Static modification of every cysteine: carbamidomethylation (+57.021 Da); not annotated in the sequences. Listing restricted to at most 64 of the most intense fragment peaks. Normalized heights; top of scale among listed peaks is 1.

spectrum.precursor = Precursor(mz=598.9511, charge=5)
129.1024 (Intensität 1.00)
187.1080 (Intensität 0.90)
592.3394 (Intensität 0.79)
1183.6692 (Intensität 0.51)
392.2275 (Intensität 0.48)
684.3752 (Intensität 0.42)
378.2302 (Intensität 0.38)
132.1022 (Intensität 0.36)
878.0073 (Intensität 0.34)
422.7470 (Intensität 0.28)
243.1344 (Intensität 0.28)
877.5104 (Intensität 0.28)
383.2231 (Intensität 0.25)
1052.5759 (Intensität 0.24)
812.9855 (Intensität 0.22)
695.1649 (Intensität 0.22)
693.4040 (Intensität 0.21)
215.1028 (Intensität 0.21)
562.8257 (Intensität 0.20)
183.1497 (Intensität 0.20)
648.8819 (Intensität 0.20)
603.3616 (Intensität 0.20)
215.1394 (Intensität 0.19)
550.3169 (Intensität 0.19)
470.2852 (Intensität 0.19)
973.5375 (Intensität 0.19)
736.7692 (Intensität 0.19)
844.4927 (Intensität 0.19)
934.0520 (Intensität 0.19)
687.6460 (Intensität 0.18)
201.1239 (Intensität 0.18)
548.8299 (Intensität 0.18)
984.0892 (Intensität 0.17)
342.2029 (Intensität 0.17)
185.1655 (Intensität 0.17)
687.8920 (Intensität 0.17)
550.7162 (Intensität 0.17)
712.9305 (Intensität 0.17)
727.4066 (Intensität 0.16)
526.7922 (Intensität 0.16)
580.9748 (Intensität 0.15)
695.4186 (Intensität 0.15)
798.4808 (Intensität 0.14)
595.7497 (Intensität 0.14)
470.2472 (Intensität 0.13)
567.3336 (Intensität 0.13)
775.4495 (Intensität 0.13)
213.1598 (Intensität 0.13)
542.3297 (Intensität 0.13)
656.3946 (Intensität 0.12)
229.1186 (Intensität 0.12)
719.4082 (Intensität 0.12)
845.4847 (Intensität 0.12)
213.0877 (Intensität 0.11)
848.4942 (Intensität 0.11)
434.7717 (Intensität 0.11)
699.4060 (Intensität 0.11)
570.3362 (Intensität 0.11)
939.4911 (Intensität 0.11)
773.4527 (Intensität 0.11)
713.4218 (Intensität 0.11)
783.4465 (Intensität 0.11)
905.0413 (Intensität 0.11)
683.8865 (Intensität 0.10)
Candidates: {"DVARNKVLEVLESIKIPIEAKREDLL": "confident"}
Chemical formula: C133H232N36O41
Calculated mass: 2989.7176 Da
Mass error: +0.5 ppm
Matched intensity: 64%
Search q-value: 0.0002
Residues the ladder does not order: D1-V2, A3-K6, L8-V10, P17-I18, K21-L25
Assigned peaks:
132.1022  y_1+
185.1655  int. VL-CO
187.1080  a_2+
201.1239  int. SI
213.1598  int. VL
215.1028  b_2+
215.1394  int. LE-CO
229.1186  int. EV
243.1344  int. LE
342.2029  y_3-H2O+
378.2302  y_6-H2O++
383.2231  b_7-H2O++
392.2275  b_7++
422.7470  y_7++
470.2852  int. ARNK
542.3297  y_14+++
562.8257  b_10++
592.3394  y_10++
603.3616  b_16+++
648.8819  y_11++
683.8865  b_12++
684.3752  b_6+
695.4186  int. PIEAKR
712.9305  y_12++
727.4066  b_13++
736.7692  y_19+++
773.4527  y_6+
783.4465  b_7+
812.9855  y_14++
844.4927  y_7+
877.5104  y_15++
878.0073  y_15++ 13C
934.0520  y_16++
973.5375  y_8+
1183.6692  y_10+

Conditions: The sample originates from Trichoplusia ni. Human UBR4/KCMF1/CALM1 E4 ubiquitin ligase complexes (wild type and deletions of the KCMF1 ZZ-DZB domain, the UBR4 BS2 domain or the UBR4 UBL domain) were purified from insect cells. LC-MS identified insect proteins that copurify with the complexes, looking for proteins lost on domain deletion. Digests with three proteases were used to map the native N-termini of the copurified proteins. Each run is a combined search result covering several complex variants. Sample conditions: strain: High Five cells; material: purified recombinant human UBR4/KCMF1/CALM1 complex with copurified insect proteins; extract: HisTrap affinity and size-exclusion purification. Protease used: Asp-N. MS instrument: Orbitrap Exploris 480 | fragmentation: HCD.